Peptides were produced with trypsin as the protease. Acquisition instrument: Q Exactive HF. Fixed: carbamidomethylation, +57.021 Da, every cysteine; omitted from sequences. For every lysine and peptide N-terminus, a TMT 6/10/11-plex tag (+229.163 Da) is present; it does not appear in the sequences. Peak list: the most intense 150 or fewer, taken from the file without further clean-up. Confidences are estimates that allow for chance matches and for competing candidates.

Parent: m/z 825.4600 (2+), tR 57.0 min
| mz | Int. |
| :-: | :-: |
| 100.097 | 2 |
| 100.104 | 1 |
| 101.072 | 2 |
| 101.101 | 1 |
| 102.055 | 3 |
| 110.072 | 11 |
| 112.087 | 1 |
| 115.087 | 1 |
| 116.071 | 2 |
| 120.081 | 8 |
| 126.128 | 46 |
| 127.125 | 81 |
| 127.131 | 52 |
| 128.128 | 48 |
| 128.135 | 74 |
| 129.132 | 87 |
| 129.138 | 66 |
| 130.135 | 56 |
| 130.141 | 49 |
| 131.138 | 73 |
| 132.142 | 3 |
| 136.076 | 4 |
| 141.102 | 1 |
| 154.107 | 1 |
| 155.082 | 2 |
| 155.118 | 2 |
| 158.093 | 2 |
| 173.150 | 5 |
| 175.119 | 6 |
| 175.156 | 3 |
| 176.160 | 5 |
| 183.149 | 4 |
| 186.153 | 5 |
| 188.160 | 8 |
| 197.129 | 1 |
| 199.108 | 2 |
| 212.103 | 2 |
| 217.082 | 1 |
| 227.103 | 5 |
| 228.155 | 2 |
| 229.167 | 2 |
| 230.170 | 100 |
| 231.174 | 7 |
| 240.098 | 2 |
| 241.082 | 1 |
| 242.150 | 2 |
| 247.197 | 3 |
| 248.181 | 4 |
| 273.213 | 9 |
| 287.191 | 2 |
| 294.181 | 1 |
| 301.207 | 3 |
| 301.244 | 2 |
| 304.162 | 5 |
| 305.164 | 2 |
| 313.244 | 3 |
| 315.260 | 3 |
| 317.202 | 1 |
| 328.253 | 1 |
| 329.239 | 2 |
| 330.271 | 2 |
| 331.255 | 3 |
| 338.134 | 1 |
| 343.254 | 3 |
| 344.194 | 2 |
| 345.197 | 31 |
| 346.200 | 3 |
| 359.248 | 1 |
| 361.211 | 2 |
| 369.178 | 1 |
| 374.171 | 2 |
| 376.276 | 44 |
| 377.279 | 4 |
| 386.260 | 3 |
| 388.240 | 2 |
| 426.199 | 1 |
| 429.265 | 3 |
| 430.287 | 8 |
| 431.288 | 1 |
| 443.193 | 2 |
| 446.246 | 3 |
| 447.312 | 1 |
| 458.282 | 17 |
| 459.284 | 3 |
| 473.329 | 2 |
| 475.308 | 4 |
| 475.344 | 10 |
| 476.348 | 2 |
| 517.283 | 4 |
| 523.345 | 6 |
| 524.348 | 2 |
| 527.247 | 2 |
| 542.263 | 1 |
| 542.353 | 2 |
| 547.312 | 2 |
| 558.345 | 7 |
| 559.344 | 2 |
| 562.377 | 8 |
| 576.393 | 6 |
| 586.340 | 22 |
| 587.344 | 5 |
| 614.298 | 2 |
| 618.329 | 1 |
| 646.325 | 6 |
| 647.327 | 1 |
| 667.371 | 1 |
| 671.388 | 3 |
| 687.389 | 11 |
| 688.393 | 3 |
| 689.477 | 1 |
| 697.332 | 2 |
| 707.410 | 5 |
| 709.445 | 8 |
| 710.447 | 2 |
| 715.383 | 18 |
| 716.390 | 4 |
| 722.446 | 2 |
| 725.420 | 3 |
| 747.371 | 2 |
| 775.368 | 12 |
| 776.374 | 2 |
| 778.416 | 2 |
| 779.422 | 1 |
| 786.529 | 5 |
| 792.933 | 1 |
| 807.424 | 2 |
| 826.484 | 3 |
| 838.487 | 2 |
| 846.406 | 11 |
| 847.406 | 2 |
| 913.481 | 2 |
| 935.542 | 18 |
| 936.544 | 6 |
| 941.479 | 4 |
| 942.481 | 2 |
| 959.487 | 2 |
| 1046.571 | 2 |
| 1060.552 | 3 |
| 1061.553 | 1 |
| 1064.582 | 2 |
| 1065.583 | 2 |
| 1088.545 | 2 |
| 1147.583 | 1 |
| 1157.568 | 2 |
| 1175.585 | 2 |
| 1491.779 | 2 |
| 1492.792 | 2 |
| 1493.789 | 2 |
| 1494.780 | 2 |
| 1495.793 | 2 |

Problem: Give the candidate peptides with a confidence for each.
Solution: DLQEPEFSVK (strong)

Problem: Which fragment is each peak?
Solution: 230.170 whole tag, 129.132 tag reporter, 127.125 tag reporter, 128.135 tag reporter, 131.138 tag reporter, 129.138 tag reporter, 130.135 tag reporter, 127.131 tag reporter, 130.141 tag reporter, 128.128 tag reporter, 126.128 tag reporter, 376.276 y1, 345.197 b1, 586.340 b3, 715.383 b4, 935.542 y6, 458.282 b2, 687.389 a4, 475.344 y2, 430.287 a2, 120.081 immonium F, 562.377 y3, 709.445 y4, 558.345 a3, 231.174 whole tag 13C, 936.544 y6 13C, 587.344 b3 13C, 716.390 b4 13C, 377.279 y1 13C, 941.479 b6, 1060.552 a7, 102.055 immonium E, 459.284 b2 13C, 688.393 a4 13C, 346.200 b1 13C, 132.142 tag reporter 13C, 1175.585 b8, 374.171 internal PEF, 1064.582 y7, 1088.545 b7, 913.481 a6, 1157.568 b8-H2O, 942.481 b6 13C, 710.447 y4 13C, 101.072 immonium Q, 559.344 a3 13C, 838.487 y5, 1065.583 y7 13C, 1046.571 y7-H2O, 476.348 y2 13C, 1061.553 a7 13C, 1147.583 a8, 431.288 a2 13C, 317.202 a1, 359.248 y1-NH3